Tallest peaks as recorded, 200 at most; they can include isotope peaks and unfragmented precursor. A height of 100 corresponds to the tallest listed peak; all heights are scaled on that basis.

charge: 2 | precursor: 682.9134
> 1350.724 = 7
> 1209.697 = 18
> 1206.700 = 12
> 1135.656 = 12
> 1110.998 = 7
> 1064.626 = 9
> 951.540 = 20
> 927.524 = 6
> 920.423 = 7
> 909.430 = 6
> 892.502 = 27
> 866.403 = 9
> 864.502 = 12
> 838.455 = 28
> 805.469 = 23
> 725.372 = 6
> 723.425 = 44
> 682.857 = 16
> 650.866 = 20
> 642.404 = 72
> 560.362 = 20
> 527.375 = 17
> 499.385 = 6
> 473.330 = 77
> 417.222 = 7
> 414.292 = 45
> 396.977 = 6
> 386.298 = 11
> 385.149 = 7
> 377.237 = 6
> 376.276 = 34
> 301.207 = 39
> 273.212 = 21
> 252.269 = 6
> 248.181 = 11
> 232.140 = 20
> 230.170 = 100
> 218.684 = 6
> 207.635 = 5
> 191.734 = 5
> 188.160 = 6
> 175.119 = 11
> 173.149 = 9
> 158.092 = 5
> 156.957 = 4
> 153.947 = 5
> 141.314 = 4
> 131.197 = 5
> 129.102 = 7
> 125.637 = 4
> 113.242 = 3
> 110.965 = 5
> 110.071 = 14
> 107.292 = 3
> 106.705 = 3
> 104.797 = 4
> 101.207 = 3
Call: [TMT6plex]-ALIDYSPK[TMT6plex]
Match probability: 0.99
Also possible: none found
Theoretical neutral mass: 1363.8117 Da; Error: +0.4 ppm; Intensity explained: 67%; Cleavages seen: 7 of 7; Organism: Canis lupus; Measured neutral mass: 1363.812 Da
Fragment assignments: tag ion (230.17), a1 (273.21), b1 (301.21), y1 (376.28), a2 (386.30), b2 (414.29), y2 (473.33), a3 (499.39), b3 (527.38), y3 (560.36), b4 (642.40), y4 (723.43), b5 (805.47), y5 (838.46), a6 (864.50), b6 (892.50), y6 (951.54), y7 (1064.63)

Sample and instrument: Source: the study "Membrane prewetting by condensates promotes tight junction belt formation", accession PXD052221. The biological source of the sample is Canis lupus familiaris. Recorded for this sample: strain: MDCK-II. The proteins were cleaved with trypsin. The experiment used Orbitrap Fusion Lumos as its mass spectrometer.